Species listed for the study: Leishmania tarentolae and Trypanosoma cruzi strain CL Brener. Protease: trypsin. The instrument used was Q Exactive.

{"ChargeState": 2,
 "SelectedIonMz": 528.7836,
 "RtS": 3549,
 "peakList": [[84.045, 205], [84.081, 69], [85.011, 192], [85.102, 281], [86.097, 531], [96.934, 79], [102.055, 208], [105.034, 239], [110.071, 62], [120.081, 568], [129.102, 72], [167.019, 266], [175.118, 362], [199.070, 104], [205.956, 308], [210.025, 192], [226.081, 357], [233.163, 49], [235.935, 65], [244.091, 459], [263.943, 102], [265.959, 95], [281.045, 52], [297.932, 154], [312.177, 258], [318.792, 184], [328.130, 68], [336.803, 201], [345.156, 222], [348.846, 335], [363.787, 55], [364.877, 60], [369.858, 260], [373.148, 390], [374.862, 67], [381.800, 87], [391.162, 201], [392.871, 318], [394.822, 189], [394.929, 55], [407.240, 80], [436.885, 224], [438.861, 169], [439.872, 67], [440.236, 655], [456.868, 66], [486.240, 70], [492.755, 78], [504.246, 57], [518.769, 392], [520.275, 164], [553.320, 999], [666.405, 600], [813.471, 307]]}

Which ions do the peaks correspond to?
175.118 y1; 312.177 y2; 440.236 y3; 553.320 y4; 666.405 y5; 813.471 y6; 407.240 y6^2; 244.091 b2; 391.162 b3; 504.246 b4; 226.081 b2-H2O; 373.148 b3-H2O; 486.240 b4-H2O; 102.055 a1; 520.275 precursor-NH3^2; 84.045 E-H2O immonium; 86.097 L/I immonium; 110.071 H immonium; 120.081 F immonium

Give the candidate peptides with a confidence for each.
ENFLIQHR (high, 99%)

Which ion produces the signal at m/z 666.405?
The signal at m/z 666.405 is annotated y5: the last 5 residues (LIQHR), charge 1+.

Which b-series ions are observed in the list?
b2, b3 and b4.

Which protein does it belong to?
Eukaryotic translation initiation factor 3 subunit a (Tc00.1047053508919.140, Q4DL69, Trypanosoma cruzi), residues 702 to 709; the same sequence is also encoded elsewhere (other genes: 1).